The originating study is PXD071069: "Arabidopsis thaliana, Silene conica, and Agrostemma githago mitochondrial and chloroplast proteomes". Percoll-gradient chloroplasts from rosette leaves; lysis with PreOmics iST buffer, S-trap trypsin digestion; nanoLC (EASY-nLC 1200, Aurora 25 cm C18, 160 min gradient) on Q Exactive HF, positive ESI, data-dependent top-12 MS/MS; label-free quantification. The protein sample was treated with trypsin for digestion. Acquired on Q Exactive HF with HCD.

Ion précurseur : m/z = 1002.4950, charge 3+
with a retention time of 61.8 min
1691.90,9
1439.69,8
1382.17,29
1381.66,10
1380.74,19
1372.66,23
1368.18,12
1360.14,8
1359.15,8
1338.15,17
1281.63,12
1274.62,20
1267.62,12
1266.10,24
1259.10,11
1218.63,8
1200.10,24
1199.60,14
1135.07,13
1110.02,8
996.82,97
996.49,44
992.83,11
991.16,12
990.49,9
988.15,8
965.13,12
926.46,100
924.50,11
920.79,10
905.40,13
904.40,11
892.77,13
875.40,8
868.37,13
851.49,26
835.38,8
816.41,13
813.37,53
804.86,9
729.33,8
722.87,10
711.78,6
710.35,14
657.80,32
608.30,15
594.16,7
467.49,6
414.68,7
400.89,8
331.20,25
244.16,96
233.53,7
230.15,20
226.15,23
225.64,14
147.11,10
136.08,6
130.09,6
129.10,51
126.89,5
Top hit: LDTKPVSRPVASEPVDREYEEYNSPK
Estimated probability: 0.90
Modifications: none
Theoretical neutral mass: 3004.4778 Da
Mass error: -4.9 ppm
Peaks accounted for: y1 = 147.11, y2 = 244.16, y3 = 331.20, y5 = 608.30, y10²⁺ = 657.80, y13²⁺ = 813.37, y22²⁺ = 1274.62, y24³⁺ = 926.46, b13 = 1380.74, b16 = 1691.90, b17²⁺ = 924.50, b20²⁺ = 1135.07, b21²⁺ = 1199.60, b23²⁺ = 1338.15, b24²⁺ = 1381.66, y1-H2O = 129.10, y1-NH3 = 130.09, y2-H2O = 226.15, y13-NH3²⁺ = 804.86, y22-NH3²⁺ = 1266.10, b24-H2O²⁺ = 1372.66, prec-H2O³⁺ = 996.49, prec-NH3³⁺ = 996.82, int(TK) = 230.15, immonium Y = 136.08, b21²⁺+i = 1200.10, b24²⁺+i = 1382.17